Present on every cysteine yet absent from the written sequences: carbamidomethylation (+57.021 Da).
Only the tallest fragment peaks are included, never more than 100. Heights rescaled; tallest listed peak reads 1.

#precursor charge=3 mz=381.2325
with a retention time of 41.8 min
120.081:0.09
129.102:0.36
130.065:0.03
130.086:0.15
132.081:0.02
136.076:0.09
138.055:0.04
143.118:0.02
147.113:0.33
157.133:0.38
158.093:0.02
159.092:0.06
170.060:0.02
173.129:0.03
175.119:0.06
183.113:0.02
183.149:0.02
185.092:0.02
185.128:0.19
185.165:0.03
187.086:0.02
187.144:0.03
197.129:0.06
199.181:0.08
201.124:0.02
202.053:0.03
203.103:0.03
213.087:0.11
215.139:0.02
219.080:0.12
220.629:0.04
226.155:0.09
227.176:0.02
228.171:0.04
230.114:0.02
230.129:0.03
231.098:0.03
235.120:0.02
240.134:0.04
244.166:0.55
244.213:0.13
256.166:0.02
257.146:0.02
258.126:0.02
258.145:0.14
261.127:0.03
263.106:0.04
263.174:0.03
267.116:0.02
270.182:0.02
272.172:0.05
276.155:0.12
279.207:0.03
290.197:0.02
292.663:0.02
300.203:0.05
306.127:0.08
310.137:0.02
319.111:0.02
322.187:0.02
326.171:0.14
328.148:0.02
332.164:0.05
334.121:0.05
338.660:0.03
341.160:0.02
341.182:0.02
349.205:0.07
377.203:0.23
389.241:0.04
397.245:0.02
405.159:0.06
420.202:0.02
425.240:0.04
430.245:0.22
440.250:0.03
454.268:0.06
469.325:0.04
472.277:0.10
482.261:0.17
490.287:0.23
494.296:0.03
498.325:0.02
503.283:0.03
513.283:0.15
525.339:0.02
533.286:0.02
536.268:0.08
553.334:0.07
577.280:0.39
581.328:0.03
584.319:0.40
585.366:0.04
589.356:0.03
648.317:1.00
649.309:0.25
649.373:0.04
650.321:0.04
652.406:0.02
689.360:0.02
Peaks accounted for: 147.11 (y1 +K), 276.16 (y2 +E), 377.20 (y3 +T), 490.29 (y4 +I), 589.36 (y5 +V), 228.17 (b2 +VK), 440.25 (b4 +PD), 220.63 (b4++), 553.33 (b5 +L), 652.41 (b6 +V), 129.10 (y1-H2O), 130.09 (y1-NH3), 258.15 (y2-H2O), 472.28 (y4-H2O), 525.34 (a5)
Candidate: VKPDLVITEK
Est. probability: 99%
Modified residues: none; Calculated mass: 1140.6754 Da; Precursor mass error: +0.2 ppm

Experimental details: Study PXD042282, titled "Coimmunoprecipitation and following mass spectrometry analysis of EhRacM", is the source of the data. The sample was sourced from Entamoeba histolytica HM-1:IMSS. Recorded for this sample: strain: HM-1:IMSS; material: trophozoites; genotype: empty vector (pEhEx-HA mock); treatment: DSP crosslinking; medium: BIS medium; extract: anti-HA co-immunoprecipitation eluate. The protein sample was treated with trypsin for digestion. Mass spectrometer: Orbitrap Fusion Lumos.